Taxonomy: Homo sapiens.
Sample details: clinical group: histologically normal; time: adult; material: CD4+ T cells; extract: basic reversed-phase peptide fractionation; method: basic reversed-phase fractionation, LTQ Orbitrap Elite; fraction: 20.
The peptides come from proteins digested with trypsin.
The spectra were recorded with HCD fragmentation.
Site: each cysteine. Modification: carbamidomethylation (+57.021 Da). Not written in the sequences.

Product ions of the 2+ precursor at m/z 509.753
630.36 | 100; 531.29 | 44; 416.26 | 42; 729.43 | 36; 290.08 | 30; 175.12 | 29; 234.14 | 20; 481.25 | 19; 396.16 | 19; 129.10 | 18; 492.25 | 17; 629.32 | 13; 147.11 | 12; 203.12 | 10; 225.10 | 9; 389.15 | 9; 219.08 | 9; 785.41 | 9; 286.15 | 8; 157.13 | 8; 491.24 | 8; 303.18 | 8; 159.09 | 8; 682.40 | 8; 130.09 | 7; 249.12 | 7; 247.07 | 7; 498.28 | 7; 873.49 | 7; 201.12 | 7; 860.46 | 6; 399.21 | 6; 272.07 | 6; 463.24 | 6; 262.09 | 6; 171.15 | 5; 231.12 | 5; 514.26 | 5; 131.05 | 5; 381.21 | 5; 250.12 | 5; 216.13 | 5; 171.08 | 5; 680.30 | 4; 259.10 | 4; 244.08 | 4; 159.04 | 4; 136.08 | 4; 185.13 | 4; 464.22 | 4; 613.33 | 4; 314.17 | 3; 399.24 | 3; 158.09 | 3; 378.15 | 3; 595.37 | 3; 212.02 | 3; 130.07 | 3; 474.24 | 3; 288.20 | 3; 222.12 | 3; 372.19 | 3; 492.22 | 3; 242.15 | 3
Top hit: (carb)-DMVVDIQR (99%)
Elemental formula: C41H71N13O15S; Explained intensity: 55%; Protein: Nuclear migration protein nudC (NUDC, Q9Y266); Protein positions: 197-204; Species: Homo sapiens; Residues whose order the peaks leave open: none
Interpreted peaks:
- 175.12: y1
- 303.18: y2
- 416.26: y3
- 531.29: y4
- 630.36: y5
- 729.43: y6
- 860.46: y7
- 159.04: b1
- 290.08: b2
- 389.15: b3
- 158.09: y1-NH3
- 286.15: y2-NH3
- 399.24: y3-NH3
- 514.26: y4-NH3
- 613.33: y5-NH3
- 272.07: b2-H2O
- 131.05: a1
- 262.09: a2
- 203.12: MV-CO internal
- 231.12: MV internal
- 242.15: IQ internal
- 314.17: VVD internal